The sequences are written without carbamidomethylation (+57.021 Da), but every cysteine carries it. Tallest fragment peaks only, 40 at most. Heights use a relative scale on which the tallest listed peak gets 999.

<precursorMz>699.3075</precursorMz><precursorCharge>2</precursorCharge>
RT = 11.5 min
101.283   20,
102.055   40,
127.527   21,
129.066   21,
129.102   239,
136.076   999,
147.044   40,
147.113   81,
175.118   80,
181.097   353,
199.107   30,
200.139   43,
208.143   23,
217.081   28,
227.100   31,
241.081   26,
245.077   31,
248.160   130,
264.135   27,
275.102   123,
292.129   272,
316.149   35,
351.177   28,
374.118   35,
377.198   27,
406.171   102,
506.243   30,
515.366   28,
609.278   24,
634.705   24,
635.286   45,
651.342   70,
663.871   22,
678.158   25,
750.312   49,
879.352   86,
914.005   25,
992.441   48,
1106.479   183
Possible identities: {"YQNIEDEEETK": "near certain, 99%"}
Molecular formula: C58H88N14O26
Peak identities:
m/z 102.055: immonium E
m/z 129.102: y(1)-H2O
m/z 136.076: immonium Y
m/z 147.113: y(1)
m/z 217.081: int ED-CO
m/z 245.077: int ED
m/z 248.160: y(2)
m/z 264.135: a(2)
m/z 275.102: b(2)-NH3
m/z 292.129: b(2)
m/z 374.118: int EDE
m/z 377.198: y(3)
m/z 406.171: b(3)
m/z 506.243: y(4)
m/z 635.286: y(5)
m/z 750.312: y(6)
m/z 879.352: y(7)
m/z 992.441: y(8)
m/z 1106.479: y(9)

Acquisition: The sample was prepared from Homo sapiens. The sample: run type: fraction series; material: post-mortem brain tissue; clinical group: dementia; fraction: ERLIC fraction 16. The spectra were recorded with HCD fragmentation.